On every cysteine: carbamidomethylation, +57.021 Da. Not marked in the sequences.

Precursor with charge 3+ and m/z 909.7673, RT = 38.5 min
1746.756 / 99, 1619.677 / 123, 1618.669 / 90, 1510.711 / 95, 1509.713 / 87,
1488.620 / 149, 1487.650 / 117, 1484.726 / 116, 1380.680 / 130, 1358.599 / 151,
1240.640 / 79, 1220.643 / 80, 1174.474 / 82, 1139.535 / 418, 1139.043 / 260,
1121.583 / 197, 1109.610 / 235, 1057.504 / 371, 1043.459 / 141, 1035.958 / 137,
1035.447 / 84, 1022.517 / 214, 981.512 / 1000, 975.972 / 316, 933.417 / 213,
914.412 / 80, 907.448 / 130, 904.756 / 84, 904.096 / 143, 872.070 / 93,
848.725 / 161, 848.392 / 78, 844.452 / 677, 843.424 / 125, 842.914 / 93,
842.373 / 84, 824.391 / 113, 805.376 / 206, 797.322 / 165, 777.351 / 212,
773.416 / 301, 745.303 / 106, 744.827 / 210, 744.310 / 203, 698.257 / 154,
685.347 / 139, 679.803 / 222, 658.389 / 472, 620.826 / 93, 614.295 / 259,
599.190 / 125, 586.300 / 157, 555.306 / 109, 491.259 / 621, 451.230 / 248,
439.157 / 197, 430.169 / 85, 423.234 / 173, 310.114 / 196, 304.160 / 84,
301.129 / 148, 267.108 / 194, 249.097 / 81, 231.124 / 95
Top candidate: IAEHYYHESIDEMKHADQLIER
Confidence: 99%
Modifications: none
Chemical formula: C119H179N33O39S
Precursor mass error: +1.5 ppm
Bond coverage: 17 of 21
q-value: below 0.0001
From protein: Bacterioferritin (bfrA, Q70Z03)
Stretches of unproven order: S9-I10, Q18-I20, E21-R22
Annotation: 249.097 EH-H2O internal; 267.108 EH internal; 301.129 HY internal; 304.160 y2; 423.234 a4; 430.169 EHY internal; 451.230 b4; 491.259 y8(2+); 555.306 y9(2+); 586.300 a5; 614.295 b5; 620.826 y10(2+); 658.389 y5; 679.803 b11(2+); 685.347 y11(2+); 773.416 y6; 777.351 b6; 805.376 y19(3+); 842.914 y14(2+); 844.452 y7; 848.392 y20(3+); 848.725 y20(3+) 13C; 872.070 y21(3+); 904.096 precursor-NH3(3+); 907.448 y15(2+); 914.412 b7; 933.417 b15-H2O(2+); 975.972 y16(2+); 981.512 y8; 1035.447 b17(2+); 1043.459 b8; 1057.504 y17(2+); 1109.610 y9; 1139.043 y18(2+); 1139.535 y18(2+) 13C; 1240.640 y10; 1358.599 b11; 1484.726 y12; 1487.650 b12; 1618.669 b13; 1619.677 b13 13C; 1746.756 b14
Probable second peptide in the scan: DGHECVVYDVNAEAIK (2+, m/z 909.92): 310.114 b3; 439.157 b4; 599.190 b5; 698.257 b6; 797.322 b7; 1022.517 y9; 1121.583 y10; 1380.680 y12

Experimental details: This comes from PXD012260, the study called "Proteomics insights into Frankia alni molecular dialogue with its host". Sample: Frankia alni ACN14a. Sample conditions: strain: ACN14a. Enzyme: trypsin. The peptides were measured on Q Exactive.